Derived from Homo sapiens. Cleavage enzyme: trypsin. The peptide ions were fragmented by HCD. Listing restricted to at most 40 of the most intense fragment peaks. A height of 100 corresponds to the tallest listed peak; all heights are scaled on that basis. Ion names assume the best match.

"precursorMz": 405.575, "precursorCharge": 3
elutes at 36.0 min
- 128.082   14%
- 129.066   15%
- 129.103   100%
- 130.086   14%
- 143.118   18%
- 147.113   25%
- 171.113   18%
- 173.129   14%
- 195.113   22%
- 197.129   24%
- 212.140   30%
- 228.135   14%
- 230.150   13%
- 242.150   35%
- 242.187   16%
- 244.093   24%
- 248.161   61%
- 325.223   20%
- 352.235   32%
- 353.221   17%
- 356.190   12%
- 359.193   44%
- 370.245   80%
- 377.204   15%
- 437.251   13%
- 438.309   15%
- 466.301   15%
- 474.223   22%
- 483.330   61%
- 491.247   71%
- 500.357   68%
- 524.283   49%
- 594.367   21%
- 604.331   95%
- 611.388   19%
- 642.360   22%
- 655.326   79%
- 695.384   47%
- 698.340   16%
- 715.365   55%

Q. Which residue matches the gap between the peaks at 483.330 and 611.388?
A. Measured gap 128.058 versus residue mass 128.059: a match to glutamine (Q).

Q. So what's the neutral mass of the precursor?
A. Neutral mass: 1213.703 Da; formula: (m/z − 1.00728) × 3.

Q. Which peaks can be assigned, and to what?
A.
147.113	y1 +K
248.161	y2 +T
377.204	y3 +E
491.247	y4 +N
604.331	y5 +L
242.187	b2 +KL
370.245	b3 +Q
483.330	b4 +L
611.388	b5 +Q
129.103	y1-H2O
130.086	y1-NH3
230.150	y2-H2O
359.193	y3-H2O
474.223	y4-NH3
715.365	y6-NH3
352.235	b3-H2O
353.221	b3-NH3
466.301	b4-NH3
594.367	b5-NH3
228.135	internal LN
242.150	internal LQ
244.093	internal NE

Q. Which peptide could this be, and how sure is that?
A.
1. KLQLQLNETK 99%

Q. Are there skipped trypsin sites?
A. Yes, 1; the enzyme did not cut after K1.

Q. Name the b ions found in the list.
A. b2, b3, b4 and b5.

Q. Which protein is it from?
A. Inactive phospholipase D5 (PLD5, Q8N7P1), residues 296 to 305.